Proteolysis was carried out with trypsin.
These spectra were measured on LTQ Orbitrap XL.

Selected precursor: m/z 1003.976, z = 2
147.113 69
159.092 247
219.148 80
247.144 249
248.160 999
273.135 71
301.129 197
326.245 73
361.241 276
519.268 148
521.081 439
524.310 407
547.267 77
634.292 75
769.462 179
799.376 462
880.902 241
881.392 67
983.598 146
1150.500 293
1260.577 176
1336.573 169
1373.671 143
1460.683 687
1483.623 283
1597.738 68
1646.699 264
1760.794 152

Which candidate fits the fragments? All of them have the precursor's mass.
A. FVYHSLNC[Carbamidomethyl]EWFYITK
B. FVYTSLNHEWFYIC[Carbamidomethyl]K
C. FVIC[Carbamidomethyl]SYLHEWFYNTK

Candidate A.

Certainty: confident, 99%
Ion assignments: 248.160 is y2, 1460.683 is y11, 799.376 is y12(2+), 524.310 is y4, 1150.500 is b9, 1483.623 is b11, 361.241 is y3, 1646.699 is b12, 247.144 is b2, 159.092 is imm W, 880.902 is y13(2+), 301.129 is internal-YH, 1260.577 is y9, 1336.573 is b10, 1760.794 is y13, 519.268 is a4, 1373.671 is y10, 219.148 is a2, 547.267 is b4, 634.292 is b5, 273.135 is internal-YH-28, 147.113 is y1, 1597.738 is y12